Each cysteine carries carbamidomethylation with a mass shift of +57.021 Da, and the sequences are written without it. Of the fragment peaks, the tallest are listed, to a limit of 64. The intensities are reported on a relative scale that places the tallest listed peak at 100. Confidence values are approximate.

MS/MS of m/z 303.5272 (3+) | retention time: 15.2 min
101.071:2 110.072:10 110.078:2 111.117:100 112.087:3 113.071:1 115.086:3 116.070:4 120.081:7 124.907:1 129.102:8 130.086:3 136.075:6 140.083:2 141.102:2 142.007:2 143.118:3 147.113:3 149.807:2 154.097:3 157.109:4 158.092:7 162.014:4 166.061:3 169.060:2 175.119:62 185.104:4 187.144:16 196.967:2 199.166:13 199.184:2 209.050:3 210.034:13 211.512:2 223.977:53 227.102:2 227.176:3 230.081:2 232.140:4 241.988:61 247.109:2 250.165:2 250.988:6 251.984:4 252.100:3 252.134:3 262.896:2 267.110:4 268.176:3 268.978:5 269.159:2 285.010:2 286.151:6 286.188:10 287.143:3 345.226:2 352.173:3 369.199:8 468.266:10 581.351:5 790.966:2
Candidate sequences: {"TLLIVHGR": "95%"}
Modified residues: none | Chemical formula: C41H73N13O10 | Theoretical neutral mass: 907.5603 Da | Error: -0.6 ppm | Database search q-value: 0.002
Matched peaks:
101.071 2 n/a
110.072 10 imm(H)
110.078 2 n/a
111.117 100 n/a
112.087 3 imm(R-NH3)
113.071 1 n/a
115.086 3 n/a
116.070 4 n/a
120.081 7 n/a
124.907 1 n/a
129.102 8 n/a
130.086 3 n/a
136.075 6 n/a
140.083 2 n/a
141.102 2 n/a
142.007 2 n/a
143.118 3 n/a
147.113 3 n/a
149.807 2 n/a
154.097 3 n/a
157.109 4 y1-H2O
158.092 7 y1-NH3
162.014 4 n/a
166.061 3 n/a
169.060 2 n/a
175.119 62 y1
185.104 4 y3^2
187.144 16 a2
196.967 2 n/a
199.166 13 n/a
199.184 2 n/a
209.050 3 n/a
210.034 13 n/a
211.512 2 n/a
223.977 53 n/a
227.102 2 n/a
227.176 3 n/a
230.081 2 n/a
232.140 4 y2
241.988 61 n/a
247.109 2 n/a
250.165 2 n/a
250.988 6 n/a
251.984 4 n/a
252.100 3 n/a
252.134 3 n/a
262.896 2 n/a
267.110 4 n/a
268.176 3 n/a
268.978 5 n/a
269.159 2 n/a
285.010 2 n/a
286.151 6 n/a
286.188 10 n/a
287.143 3 n/a
345.226 2 n/a
352.173 3 y3-NH3
369.199 8 y3
468.266 10 y4
581.351 5 y5
790.966 2 n/a

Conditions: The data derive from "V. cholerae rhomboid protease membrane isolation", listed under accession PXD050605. Sample species: Vibrio cholerae O1 biovar El Tor str. N16961. Experimental condition: strain: N16961; material: membrane fraction; fraction: gel band 10. Protease: trypsin. For these measurements the instrument was Orbitrap Fusion Lumos.